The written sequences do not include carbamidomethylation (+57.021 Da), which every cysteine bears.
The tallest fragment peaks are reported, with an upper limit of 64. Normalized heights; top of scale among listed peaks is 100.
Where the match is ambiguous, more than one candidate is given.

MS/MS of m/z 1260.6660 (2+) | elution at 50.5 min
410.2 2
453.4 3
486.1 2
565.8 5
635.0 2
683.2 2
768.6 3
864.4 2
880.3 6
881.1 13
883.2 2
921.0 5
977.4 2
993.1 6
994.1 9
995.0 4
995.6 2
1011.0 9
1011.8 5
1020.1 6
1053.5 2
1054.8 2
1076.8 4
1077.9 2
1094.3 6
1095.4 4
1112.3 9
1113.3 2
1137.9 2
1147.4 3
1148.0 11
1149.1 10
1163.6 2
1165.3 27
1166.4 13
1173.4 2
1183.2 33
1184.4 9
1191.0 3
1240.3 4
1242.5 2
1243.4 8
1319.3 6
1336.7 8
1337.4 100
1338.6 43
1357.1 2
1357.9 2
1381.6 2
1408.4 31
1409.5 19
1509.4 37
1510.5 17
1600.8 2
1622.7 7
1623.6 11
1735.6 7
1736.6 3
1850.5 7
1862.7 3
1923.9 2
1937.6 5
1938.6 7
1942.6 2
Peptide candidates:
- QGVQGISDLITAPGYVNLDFADVK, probability 90%
Modifications: none | Chemical formula: C113H178N28O37 | Backbone bonds with an ion: 7 of 23 | Precursor neutral mass: 2519.317 Da
Fragment ions: b9-17 at 881.1 | b10-18 at 993.1 | b10-17 at 994.1 | b10-17 M+1 at 995.0 | b11-18 at 1094.3 | b11 at 1112.3 | b11 M+1 at 1113.3 | b12-18 or y10-18 at 1165.3 | y10 at 1183.2 | y11 at 1240.3 | y12 at 1337.4 | y12 M+1 at 1338.6 | y13 at 1408.4 | y13 M+1 at 1409.5 | y14 at 1509.4 | y14 M+1 at 1510.5 | y16 at 1735.6 | y16 M+1 at 1736.6 | y18 at 1937.6

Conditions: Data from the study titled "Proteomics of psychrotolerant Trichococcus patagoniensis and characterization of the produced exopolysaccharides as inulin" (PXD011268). The sample was obtained from Trichococcus patagoniensis. Sample details: strain: DSM 18806T; material: cells; treatment: growth at 0 °C; extract: French press lysate, in-gel tryptic digest; fraction: gel slice b. Digestion was done with trypsin. The spectra come from LTQ Orbitrap, and fragmentation was by CID. Low-resolution MS/MS; allow 0.5 m/z on fragment masses.